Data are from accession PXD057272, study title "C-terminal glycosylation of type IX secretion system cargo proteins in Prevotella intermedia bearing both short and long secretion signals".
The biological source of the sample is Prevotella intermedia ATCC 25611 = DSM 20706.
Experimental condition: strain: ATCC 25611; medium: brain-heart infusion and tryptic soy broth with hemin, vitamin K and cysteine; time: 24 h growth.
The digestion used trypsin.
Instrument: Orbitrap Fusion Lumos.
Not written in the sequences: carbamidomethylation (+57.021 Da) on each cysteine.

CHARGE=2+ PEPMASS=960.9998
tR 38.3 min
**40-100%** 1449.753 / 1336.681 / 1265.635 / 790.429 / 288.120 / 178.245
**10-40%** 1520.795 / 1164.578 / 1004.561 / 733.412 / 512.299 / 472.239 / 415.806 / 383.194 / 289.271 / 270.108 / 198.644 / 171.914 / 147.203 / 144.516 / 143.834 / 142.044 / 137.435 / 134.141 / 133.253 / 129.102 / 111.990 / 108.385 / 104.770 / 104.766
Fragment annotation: 1336.68 = y12+ | 288.12 = b3+ | 1449.75 = y13+ | 790.43 = y7+ | 1265.64 = y11+ | 1004.56 = y9+ | 1520.80 = y14+ | 1164.58 = y10+ | 383.19 = b4-H2O+ | 270.11 = b3-H2O+ | 472.24 = b5+ | 733.41 = y6+ | 129.10 = y1-H2O+
Peptide: GETLALATCTLGTKLDEK
Match confidence: firm
Formula: C81H141N21O30S
Calculated mass: 1919.9874 Da
Error: -1.2 ppm
Bond coverage: 9 of 17
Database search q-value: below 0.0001
Protein match: Polyribonucleotide nucleotidyltransferase (pnp, A0A2G9IGZ6)
Residues: 356-373
Species: Prevotella intermedia